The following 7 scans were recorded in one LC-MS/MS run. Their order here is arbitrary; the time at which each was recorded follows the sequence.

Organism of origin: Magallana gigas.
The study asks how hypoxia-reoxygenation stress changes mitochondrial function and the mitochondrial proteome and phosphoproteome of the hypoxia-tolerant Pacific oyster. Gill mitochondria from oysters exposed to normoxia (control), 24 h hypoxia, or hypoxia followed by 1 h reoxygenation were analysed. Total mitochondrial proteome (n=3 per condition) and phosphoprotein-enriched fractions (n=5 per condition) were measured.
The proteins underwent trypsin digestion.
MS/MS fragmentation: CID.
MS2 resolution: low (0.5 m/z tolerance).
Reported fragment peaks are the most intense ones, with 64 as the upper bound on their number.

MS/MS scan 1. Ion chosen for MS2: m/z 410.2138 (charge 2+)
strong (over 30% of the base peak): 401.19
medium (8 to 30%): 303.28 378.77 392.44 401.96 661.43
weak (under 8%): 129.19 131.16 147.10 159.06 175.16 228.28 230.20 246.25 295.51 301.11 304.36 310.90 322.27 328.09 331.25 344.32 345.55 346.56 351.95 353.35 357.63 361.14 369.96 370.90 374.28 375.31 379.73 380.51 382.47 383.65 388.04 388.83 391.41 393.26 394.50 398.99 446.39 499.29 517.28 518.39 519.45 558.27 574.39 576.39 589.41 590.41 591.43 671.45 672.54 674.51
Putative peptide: KDGTDVGK (confidence 0.95)
What each peak is:
  303.28 y3 +VGK
  519.45 y5 +TD
  576.39 y6 +G
  301.11 b3 +KDG
  517.28 b5 +TD
  374.28 a4
  401.19 precursor-H2O^2
  518.39 b5+i
Eluted at 2.1 min

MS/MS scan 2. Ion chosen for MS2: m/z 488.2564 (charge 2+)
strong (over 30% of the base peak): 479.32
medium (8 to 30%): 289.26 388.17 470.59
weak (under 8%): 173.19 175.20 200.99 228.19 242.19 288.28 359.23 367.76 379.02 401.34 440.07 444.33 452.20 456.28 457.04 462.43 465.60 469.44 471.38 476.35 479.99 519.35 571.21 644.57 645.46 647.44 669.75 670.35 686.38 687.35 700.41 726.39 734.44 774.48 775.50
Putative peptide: QLSQMVNR (confidence 0.99)
What each peak is:
  175.20 y1 +R
  289.26 y2 +N
  388.17 y3 +V
  519.35 y4 +M
  734.44 y6 +SQ
  367.76 y6^2
  670.35 b6-NH3
  479.32 precursor-H2O^2
Eluted at 21.4 min

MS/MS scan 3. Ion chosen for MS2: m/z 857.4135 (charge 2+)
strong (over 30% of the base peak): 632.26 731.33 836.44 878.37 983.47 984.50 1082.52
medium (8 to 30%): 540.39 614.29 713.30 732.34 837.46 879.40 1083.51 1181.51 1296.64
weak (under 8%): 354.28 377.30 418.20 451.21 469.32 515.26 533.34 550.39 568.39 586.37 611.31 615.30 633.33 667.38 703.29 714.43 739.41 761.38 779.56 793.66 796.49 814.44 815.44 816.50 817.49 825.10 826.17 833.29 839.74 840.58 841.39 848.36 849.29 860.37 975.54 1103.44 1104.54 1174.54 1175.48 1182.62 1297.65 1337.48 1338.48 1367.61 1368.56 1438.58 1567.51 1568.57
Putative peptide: GAAM(+15.99)ADVVFPGAAYTEK (confidence 0.99)
What each peak is:
  377.30 y3 +TEK
  540.39 y4 +Y
  611.31 y5 +A
  739.41 y7 +GA
  836.44 y8 +P
  983.47 y9 +F
  1082.52 y10 +V
  1181.51 y11 +V
  1296.64 y12 +D
  1367.61 y13 +A
  418.20 b5
  632.26 b7 +DV
  731.33 b8 +V
  878.37 b9 +F
  975.54 b10 +P
  1103.44 b12 +GA
  1174.54 b13 +A
  1337.48 b14 +Y
  1438.58 b15 +T
  515.26 b6-H2O
  614.29 b7-H2O
  713.30 b8-H2O
  860.37 b9-H2O
  848.36 precursor-H2O^2
  615.30 b7-H2O+i
  633.33 b7+i
  714.43 b8-H2O+i
  732.34 b8+i
  837.46 y8+i
  879.40 b9+i
  984.50 y9+i
  1083.51 y10+i
  1104.54 b12+i
  1175.48 b13+i
  1182.62 y11+i
  1297.65 y12+i
  1338.48 b14+i
  1368.56 y13+i
Eluted at 50.8 min

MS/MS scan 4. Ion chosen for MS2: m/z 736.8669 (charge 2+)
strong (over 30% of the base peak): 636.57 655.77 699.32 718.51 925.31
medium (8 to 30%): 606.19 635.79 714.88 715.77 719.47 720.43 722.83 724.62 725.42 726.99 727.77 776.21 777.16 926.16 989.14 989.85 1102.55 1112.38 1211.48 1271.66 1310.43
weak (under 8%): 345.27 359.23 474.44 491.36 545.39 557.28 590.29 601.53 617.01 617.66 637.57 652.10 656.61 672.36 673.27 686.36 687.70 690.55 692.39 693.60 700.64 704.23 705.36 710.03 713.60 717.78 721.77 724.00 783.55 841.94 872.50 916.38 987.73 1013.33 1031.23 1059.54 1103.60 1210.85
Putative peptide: VADDGVENNVVVVSG (confidence 0.99)
What each peak is:
  673.27 y7
  916.38 y9 +EN
  557.28 b6
  686.36 b7 +E
  1013.33 b10 +NNV
  1112.38 b11 +V
  1211.48 b12 +V
  1310.43 b13 +V
  727.77 precursor-H2O^2
Eluted at 47.0 min

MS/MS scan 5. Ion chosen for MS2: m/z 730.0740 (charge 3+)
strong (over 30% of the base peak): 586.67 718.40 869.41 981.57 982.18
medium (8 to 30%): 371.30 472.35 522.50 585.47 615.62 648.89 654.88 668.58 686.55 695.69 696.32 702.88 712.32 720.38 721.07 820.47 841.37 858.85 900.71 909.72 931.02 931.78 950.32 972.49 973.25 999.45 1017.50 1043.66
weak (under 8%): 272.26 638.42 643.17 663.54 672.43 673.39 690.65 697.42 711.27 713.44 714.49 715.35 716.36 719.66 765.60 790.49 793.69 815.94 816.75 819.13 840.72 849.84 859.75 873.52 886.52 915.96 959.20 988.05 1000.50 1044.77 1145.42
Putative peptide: LLTDDM(+15.99)QALKPTLFITVPR (confidence 0.99)
What each peak is:
  272.26 y2 +PR
  371.30 y3 +V
  472.35 y4 +T
  585.47 y5 +I
  1043.66 y9
  522.50 y9^2
  586.67 y10^2 +K
  643.17 y11^2 +L
  815.94 y14^2 +M(+15.99)QA
  873.52 y15^2 +D
  931.02 y16^2 +D
  981.57 y17^2 +T
  654.88 y17^3
  1017.50 b9
  672.43 b12^2 +KPT
  858.85 b15^2 +LFI
  909.72 b16^2 +T
  959.20 b17^2 +V
  714.49 y6-H2O
  886.52 b8-H2O
  900.71 b16-H2O^2
  1044.77 y9+i
Eluted at 70.3 min

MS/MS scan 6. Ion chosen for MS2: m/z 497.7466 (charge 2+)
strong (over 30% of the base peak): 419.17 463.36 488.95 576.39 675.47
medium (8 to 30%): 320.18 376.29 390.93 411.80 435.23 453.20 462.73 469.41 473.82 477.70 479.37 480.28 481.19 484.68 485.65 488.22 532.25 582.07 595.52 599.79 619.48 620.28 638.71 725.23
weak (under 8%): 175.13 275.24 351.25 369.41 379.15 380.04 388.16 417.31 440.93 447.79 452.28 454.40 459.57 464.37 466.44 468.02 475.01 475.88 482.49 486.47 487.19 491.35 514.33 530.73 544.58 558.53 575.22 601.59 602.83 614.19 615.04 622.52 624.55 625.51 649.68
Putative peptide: DGFVLSDNK (confidence 0.99)
What each peak is:
  376.29 y3 +DNK
  463.36 y4 +S
  576.39 y5 +L
  675.47 y6 +V
  411.80 y7^2 +F
  320.18 b3 +DGF
  419.17 b4 +V
  532.25 b5 +L
  619.48 b6 +S
  514.33 b5-H2O
  488.95 precursor-H2O^2
  464.37 y4+i
Eluted at 40.0 min

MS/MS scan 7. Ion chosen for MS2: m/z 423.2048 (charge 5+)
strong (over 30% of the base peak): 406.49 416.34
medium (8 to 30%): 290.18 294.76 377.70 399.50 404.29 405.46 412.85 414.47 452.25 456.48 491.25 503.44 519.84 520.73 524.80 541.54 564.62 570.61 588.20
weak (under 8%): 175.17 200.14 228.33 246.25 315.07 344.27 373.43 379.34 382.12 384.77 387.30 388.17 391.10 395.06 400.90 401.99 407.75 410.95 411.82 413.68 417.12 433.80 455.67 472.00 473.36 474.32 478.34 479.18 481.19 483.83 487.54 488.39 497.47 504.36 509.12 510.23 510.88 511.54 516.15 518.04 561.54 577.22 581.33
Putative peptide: YGDHDPEKHKPGFLSNDR (confidence 0.98)
What each peak is:
  175.17 y1 +R
  290.18 y2 +D
  404.29 y3 +N
  491.25 y4 +S
  588.20 b5
  294.76 b5^2
  570.61 b15^3
  541.54 b14^3 or y14-H2O^3
Eluted at 29.8 min